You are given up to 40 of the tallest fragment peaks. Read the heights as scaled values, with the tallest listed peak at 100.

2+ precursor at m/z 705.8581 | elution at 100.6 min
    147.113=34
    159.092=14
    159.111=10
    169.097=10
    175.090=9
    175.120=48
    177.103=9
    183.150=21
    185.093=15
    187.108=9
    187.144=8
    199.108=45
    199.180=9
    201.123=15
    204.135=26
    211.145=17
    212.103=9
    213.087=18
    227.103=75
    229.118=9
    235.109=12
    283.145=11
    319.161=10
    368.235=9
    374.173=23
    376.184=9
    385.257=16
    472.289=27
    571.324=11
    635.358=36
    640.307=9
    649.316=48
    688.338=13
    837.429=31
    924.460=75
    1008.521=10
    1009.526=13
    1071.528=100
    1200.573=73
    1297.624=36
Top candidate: IPEFSW[+15.9949]YSPLR
Reliability: 90%
Formula: C68H95N15O18 | Error: +2.6 ppm | Explained intensity: 74% | Cleavages seen: 9 of 10 | Observed mass: 1409.702 Da | Stretches of unproven order: P9-L10
What each peak is:
1071.528	y8
227.103	internal PE
924.460	y7
1200.573	y9
649.316	y10++
175.120	y1
199.108	internal PE-CO
1297.624	y10
635.358	y5
837.429	y6
472.289	y4
374.173	internal PEF
183.150	a2
211.145	b2
385.257	y3
185.093	internal SP
159.092	imm W
235.109	internal FS
640.307	y10-H2O++
368.235	y3-NH3

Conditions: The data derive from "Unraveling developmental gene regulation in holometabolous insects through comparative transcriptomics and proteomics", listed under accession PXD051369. The origin of the sample is Bombyx mori. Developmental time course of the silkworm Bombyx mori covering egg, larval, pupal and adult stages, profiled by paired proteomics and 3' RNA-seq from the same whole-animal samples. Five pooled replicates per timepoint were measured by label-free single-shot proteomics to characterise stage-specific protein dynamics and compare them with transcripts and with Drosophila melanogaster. Sample details: material: whole animal; time: pupa, day 3 post-pupation; stage: pupa. Enzyme used for proteolysis: trypsin. Setup: Orbitrap Exploris 480, HCD.